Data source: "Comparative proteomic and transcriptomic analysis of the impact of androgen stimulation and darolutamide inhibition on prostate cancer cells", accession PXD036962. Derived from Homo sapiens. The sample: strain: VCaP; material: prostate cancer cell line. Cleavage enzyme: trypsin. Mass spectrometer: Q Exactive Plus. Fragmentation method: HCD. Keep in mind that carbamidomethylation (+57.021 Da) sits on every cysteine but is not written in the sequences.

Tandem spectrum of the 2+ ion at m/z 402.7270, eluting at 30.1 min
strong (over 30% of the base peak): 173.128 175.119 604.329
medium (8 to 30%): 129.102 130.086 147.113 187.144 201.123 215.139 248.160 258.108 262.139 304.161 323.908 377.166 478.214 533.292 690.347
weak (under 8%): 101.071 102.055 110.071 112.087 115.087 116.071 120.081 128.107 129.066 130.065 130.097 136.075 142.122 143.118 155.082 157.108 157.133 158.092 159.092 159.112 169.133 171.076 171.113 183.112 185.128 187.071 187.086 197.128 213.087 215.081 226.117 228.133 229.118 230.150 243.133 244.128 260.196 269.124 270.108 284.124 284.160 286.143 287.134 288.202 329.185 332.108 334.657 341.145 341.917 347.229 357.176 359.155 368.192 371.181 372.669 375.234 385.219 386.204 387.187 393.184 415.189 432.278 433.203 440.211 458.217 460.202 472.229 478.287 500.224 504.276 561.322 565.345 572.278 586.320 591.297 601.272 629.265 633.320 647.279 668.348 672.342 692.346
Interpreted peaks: 101.071 (imm. Q), 129.102 (y_1-H2O), 130.086 (y_1-NH3), 147.113 (y_1), 173.128 (a_2), 183.112 (b_2-H2O), 201.123 (b_2), 260.196 (y_2), 329.185 (b_3), 586.320 (y_5-H2O), 604.329 (y_5)
Candidate sequences:
1. TVQDTLK - 0.55
2. something else - 0.45
Observed mass: 803.439 Da